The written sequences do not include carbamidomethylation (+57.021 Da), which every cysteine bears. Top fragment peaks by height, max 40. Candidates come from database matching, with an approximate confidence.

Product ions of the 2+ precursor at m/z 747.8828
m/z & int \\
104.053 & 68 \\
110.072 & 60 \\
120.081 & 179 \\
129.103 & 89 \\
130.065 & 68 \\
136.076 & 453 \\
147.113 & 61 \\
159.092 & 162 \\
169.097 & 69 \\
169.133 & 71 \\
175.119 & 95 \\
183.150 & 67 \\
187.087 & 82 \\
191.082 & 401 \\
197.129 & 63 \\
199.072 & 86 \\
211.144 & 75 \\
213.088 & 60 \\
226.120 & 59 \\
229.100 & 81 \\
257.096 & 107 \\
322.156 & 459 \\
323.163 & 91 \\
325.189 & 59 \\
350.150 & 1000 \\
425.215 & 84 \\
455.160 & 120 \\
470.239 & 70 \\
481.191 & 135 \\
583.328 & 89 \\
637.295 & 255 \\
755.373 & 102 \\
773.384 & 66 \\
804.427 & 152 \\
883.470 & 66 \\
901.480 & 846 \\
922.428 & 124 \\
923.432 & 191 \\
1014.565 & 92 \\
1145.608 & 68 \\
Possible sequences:
1) YWMLPPQFLGDK - 0.90
Mods: none
Theoretical neutral mass: 1493.7377 Da
Share of listed intensity explained: 64%
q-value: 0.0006
Precursor neutral mass: 1493.751 Da
Specificity: one end was not made by the enzyme
Stretches of unproven order: Y1-W2, P6-D11
Marked peaks: 147.113 y1 +K | 804.427 y7 | 901.480 y8 +P | 1014.565 y9 +L | 1145.608 y10 +M | 350.150 b2 +YW | 481.191 b3 +M | 129.103 y1-H2O | 883.470 y8-H2O | 322.156 a2 | 183.150 int(LP-CO) | 211.144 int(LP) | 226.120 int(PQ) | 470.239 int(PPQF) | 583.328 int(PPQFL) | 104.053 imm. M | 120.081 imm. F | 136.076 imm. Y | 159.092 imm. W

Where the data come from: The proteins had been digested by trypsin. The instrument in this experiment was Q Exactive HF.